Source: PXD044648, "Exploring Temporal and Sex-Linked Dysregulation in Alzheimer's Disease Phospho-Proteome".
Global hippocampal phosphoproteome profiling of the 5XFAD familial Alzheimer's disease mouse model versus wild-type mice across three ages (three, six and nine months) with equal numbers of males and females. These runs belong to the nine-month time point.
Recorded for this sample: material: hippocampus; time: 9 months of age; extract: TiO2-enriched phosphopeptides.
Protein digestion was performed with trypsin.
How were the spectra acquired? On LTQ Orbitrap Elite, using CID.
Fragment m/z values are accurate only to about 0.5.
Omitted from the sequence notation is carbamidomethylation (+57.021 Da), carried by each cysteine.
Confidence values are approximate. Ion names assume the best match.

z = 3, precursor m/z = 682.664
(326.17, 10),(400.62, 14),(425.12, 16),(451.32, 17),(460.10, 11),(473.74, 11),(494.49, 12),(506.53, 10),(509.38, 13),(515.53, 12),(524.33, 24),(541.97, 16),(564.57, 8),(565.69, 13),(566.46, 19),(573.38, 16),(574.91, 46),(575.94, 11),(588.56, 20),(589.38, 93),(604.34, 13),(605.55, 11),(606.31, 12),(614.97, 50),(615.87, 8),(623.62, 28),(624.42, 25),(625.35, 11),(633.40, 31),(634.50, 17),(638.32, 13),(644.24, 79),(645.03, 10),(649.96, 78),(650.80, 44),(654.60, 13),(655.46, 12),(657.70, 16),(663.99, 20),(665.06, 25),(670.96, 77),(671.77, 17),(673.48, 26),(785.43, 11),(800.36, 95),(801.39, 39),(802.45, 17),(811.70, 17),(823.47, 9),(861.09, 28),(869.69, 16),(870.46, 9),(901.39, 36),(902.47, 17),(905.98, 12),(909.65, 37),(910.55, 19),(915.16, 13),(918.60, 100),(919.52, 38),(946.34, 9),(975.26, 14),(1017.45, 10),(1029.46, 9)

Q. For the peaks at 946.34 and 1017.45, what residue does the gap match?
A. Subtraction gives 71.11, which matches the residue mass of alanine (A) (71.04).

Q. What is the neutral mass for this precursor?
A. 2044.970 Da, where the mass equals 3 times (m/z − 1.00728).

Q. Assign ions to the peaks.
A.
mz,ion
604.34,y5
800.36,y7
901.39,y8
1029.46,y9
515.53,y9++
861.09,y15++
918.60,y16++
975.26,y17++
326.17,b3
946.34,b8
473.74,b8++
1017.45,b9
509.38,b9++
573.38,b10++
915.16,b16++
869.69,y16-H3PO4++
524.33,b10-H3PO4++
574.91,b11-H3PO4++
425.12,b4 or b8-H3PO4++
614.97,b11-H2O++ or y11++
623.62,b12-H3PO4++ or b11++
649.96,p-H3PO4+++
801.39,y7 13C
902.47,y8 13C

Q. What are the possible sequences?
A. PLDVKS(+79.97)PEAQTPVQEEAK
Certainty: almost certain
Alternative assignments: -

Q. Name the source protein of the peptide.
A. Neurofilament heavy polypeptide (Nefh, P19246), residues 829 to 846.